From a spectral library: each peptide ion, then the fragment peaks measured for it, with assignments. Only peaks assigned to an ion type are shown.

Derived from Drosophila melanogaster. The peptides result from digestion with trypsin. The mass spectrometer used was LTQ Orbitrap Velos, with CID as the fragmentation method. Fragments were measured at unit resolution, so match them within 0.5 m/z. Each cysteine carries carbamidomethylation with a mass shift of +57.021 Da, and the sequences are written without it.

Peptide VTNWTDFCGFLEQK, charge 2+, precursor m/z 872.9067
	{517.25, 236} "y4"
	{707.01, 118} "y11-H2O^2"
	{717.38, 146} "b6"
	{721.40, 403} "y6"
	{722.46, 202} "y6 M+1"
	{881.43, 267} "y7"
	{882.45, 132} "y7 M+1"
	{1024.41, 198} "b8"
	{1028.46, 644} "y8"
	{1029.49, 421} "y8 M+1"
	{1064.46, 115} "b9-NH3"
	{1143.48, 823} "y9"
	{1144.50, 687} "y9 M+1"
	{1211.50, 193} "b10-NH3"
	{1228.62, 387} "b10"
	{1229.63, 126} "b10 M+1"
	{1244.55, 999} "y10"
	{1245.54, 779} "y10 M+1"
	{1324.54, 120} "b11-NH3"
	{1341.58, 267} "b11"
	{1342.59, 175} "b11 M+1"
	{1430.56, 291} "y11"
	{1431.57, 251} "y11 M+1"
	{1453.51, 112} "b12-NH3"
	{1470.67, 213} "b12"
	{1471.61, 113} "b12 M+1"
	{1598.63, 188} "b13"
	{1599.66, 213} "b13 M+1"
Conf.: confident, 99%

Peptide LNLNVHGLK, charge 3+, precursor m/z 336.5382
	{147.13, 27} "y1"
	{228.12, 154} "b2 or b4^2"
	{390.91, 999} "y7^2"
	{447.93, 987} "y8^2"
	{667.37, 51} "y6"
	{668.52, 21} "y6 M+1"
Conf.: confident, 99%

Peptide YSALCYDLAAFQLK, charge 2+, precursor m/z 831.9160
	{535.30, 200} "y4"
	{606.40, 417} "y5"
	{607.45, 158} "y5 M+1"
	{677.48, 467} "y6"
	{678.52, 184} "y6 M+1"
	{758.48, 280} "b6"
	{790.62, 395} "y7"
	{791.55, 215} "y7 M+1"
	{873.54, 143} "b7"
	{905.56, 515} "y8"
	{906.66, 155} "y8 M+1"
	{986.46, 209} "b8"
	{1057.38, 193} "b9"
	{1068.50, 999} "y9"
	{1069.55, 392} "y9 M+1"
	{1128.50, 132} "b10"
	{1228.59, 899} "y10"
	{1229.56, 501} "y10 M+1"
	{1341.59, 250} "y11"
	{1342.64, 179} "y11 M+1"
Conf.: confident, 99%

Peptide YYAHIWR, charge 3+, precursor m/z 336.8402
	{110.15, 21} "H immonium"
	{136.13, 147} "Y immonium"
	{175.23, 27} "y1"
	{299.27, 213} "a2"
	{306.25, 212} "y4^2"
	{361.29, 106} "y2"
	{362.30, 27} "y2 M+1"
	{423.43, 999} "y6^2"
	{474.28, 147} "y3"
	{475.32, 28} "y3 M+1"
	{535.18, 24} "b4"
Conf.: confident, 99%